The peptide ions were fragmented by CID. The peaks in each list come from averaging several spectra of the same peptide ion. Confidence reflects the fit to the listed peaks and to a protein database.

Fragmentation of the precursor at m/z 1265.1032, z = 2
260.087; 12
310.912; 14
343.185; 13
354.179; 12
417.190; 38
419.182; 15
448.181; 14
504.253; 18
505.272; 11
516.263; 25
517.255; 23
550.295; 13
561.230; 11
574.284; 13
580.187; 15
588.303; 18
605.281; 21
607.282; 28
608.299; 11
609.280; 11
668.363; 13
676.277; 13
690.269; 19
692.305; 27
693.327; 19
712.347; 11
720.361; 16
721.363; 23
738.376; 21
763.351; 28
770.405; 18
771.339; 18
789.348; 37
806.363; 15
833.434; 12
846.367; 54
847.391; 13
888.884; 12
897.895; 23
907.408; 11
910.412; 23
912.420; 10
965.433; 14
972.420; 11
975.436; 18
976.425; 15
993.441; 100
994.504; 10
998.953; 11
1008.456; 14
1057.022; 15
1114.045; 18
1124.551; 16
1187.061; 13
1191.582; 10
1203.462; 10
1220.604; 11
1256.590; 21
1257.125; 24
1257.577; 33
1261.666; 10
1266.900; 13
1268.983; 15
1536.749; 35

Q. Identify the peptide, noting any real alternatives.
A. SSELVSDAGFPVTDLTFASSVEDR
Reliability: near certain, 99%

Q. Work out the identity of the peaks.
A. {"b4": 417.19, "y3": 419.18, "b5": 516.26, "y5": 605.28, "y6": 692.31, "y13++": 720.36, "y7": 763.35, "b8-H2O": 771.34, "b8": 789.35, "b9": 846.37, "y17-NH3++": 897.90, "y8": 910.41, "a10": 965.43, "b10-H2O": 975.44, "b10-H2O isotope": 976.43, "b10": 993.44, "y19-NH3++": 998.95, "y20++": 1057.02, "y10": 1124.55, "prec-NH3++": 1256.59, "y14": 1536.75}